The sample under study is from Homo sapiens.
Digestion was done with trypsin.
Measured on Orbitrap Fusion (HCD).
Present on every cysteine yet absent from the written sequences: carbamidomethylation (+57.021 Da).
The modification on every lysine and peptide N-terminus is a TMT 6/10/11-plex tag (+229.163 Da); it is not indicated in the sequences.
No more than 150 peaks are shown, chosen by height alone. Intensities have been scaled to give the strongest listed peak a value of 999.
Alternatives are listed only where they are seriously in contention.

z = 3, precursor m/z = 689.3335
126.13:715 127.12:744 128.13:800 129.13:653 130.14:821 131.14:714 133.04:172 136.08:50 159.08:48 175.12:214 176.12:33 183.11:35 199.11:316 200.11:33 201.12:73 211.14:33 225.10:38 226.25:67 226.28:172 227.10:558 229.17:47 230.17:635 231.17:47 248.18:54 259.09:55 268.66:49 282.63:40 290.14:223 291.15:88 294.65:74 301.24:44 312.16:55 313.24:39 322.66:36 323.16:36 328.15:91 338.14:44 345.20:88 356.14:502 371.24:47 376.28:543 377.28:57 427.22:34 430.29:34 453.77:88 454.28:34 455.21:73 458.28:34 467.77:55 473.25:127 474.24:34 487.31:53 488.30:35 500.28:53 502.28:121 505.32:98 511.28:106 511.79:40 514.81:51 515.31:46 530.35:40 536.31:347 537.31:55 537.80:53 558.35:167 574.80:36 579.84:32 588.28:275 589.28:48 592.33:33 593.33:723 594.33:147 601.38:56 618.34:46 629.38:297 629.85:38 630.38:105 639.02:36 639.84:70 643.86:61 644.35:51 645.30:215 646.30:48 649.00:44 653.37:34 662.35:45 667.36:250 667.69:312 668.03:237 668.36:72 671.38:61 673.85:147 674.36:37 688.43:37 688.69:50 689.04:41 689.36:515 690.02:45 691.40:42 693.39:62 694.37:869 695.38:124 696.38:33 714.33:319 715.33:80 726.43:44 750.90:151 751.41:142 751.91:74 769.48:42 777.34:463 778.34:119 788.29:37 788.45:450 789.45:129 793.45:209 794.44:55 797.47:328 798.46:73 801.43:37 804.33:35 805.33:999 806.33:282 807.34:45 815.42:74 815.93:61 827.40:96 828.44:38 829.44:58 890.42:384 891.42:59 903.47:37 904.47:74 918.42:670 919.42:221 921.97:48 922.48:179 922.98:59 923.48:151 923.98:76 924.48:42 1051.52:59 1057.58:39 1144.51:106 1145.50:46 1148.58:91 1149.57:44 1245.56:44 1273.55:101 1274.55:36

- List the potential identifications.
  DQDGCLPEEVTGCK (99%)

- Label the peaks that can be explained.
  376.28 y1; 536.31 y2; 268.66 y2++; 593.33 y3; 694.37 y4; 793.45 y5; 922.48 y6; 1051.52 y7; 1148.58 y8; 574.80 y8++; 345.20 b1; 473.25 b2; 588.28 b3; 645.30 b4; 805.33 b5; 918.42 b6; 1144.51 b8; 1273.55 b9; 904.47 y6-H2O; 777.34 a5; 890.42 a6; 1245.56 a9; 356.14 PEE internal; 455.21 PEEV internal; 133.04 imm. C(cam); 230.17 whole tag; 126.13 reporter ion; 127.12 reporter ion; 128.13 reporter ion; 129.13 reporter ion; 130.14 reporter ion; 131.14 reporter ion; 231.17 whole tag iso1; 377.28 y1 iso1; 537.31 y2 iso1; 589.28 b3 iso1; 594.33 y3 iso1; 646.30 b4 iso1; 695.38 y4 iso1; 696.38 y4 iso2; 778.34 a5 iso1; 794.44 y5 iso1; 806.33 b5 iso1; 807.34 b5 iso2; 891.42 a6 iso1; 919.42 b6 iso1; 923.48 y6 iso1; 924.48 y6 iso2; 1274.55 b9 iso1